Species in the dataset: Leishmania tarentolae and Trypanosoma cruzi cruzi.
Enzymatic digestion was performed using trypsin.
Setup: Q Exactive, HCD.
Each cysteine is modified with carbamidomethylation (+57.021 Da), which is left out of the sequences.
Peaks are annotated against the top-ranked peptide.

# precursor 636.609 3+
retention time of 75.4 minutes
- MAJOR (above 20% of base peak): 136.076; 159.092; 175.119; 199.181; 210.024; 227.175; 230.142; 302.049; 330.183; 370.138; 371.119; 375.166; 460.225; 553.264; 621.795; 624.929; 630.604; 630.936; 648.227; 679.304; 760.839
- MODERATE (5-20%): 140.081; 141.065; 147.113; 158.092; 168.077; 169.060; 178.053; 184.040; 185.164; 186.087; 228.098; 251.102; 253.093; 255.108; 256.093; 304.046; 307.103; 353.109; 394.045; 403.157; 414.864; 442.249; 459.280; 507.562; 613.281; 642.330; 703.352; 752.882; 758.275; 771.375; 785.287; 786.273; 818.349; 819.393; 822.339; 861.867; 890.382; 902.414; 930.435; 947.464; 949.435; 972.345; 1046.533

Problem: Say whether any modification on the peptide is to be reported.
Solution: Negative.

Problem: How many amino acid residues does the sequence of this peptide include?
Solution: Number of residues: 15.

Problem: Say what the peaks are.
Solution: 630.936: precursor-NH3 3+, 621.795: y9 2+, 175.119: y1, 630.604: precursor-H2O 3+, 136.076: imm(Y), 553.264: y8 2+, 371.119: b4-NH3, 230.142: y3 2+, 760.839: y11 2+, 330.183: y5 2+, 370.138: b4-H2O, 159.092: imm(W), 679.304: y10 2+, 648.227: b6-H2O, 460.225: y7 2+, 256.093: b3-NH3, 168.077: b2-H2O, 169.060: b2-NH3, 186.087: b2, 890.382: y14 2+, 786.273: b7-NH3, 158.092: a2, 459.280: y3, 861.867: y13 2+, 253.093: int. DH, 785.287: b7-H2O, 902.414: y7-NH3, 818.349: y12 2+, 771.375: y6-NH3, 972.345: b8-NH3, 613.281: y9-NH3 2+, 642.330: y5-NH3, 255.108: b3-H2O, 442.249: y3-NH3

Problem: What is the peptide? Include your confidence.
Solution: QGSDYDHWMEAEQRR, probability 99%